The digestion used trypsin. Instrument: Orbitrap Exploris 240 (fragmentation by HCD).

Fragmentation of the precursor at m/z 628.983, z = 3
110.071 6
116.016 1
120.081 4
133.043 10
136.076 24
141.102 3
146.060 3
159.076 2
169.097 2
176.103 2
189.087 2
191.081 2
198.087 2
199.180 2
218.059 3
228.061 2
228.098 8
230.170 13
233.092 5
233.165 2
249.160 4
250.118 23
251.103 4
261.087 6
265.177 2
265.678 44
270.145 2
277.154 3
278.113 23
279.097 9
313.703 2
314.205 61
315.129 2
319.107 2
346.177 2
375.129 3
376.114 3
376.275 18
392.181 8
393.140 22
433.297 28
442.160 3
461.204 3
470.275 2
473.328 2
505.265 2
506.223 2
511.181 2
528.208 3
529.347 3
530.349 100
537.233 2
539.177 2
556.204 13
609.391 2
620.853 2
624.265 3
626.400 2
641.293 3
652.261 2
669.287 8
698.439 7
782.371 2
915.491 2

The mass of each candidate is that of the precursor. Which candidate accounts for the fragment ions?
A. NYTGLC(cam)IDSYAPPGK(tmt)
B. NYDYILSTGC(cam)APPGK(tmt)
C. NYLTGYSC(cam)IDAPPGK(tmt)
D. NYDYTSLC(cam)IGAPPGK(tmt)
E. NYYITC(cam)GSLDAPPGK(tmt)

NYDYILSTGC(cam)APPGK(tmt), labeled B.

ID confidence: 0.99
Ions assigned:
| m/z | ion |
|---|---|
| 133.04 | imm C(cam) |
| 136.08 | imm Y |
| 141.10 | internal-AP-28 |
| 159.08 | internal-TG |
| 169.10 | internal-AP |
| 189.09 | internal-ST |
| 218.06 | internal-GC(cam) |
| 230.17 | intact tag |
| 249.16 | internal-YI-28 |
| 250.12 | a2 |
| 251.10 | internal-YD-28 |
| 261.09 | b2-17 |
| 265.68 | y3^2+ |
| 277.15 | internal-YI |
| 278.11 | b2 |
| 279.10 | internal-YD |
| 314.21 | y4^2+ |
| 319.11 | internal-TGC(cam) |
| 375.13 | b3-18 |
| 376.11 | b3-17 |
| 376.28 | y1 |
| 392.18 | internal-DYI |
| 393.14 | b3 |
| 433.30 | y2 |
| 442.16 | internal-YDY |
| 505.27 | internal-DYIL |
| 528.21 | a4 |
| 530.35 | y3 |
| 539.18 | b4-17 |
| 556.20 | b4 |
| 609.39 | y4-18 |
| 641.29 | a5 |
| 652.26 | b5-17 |
| 669.29 | b5 |
| 698.44 | y5 |
| 782.37 | b6 |
| 915.49 | y7 |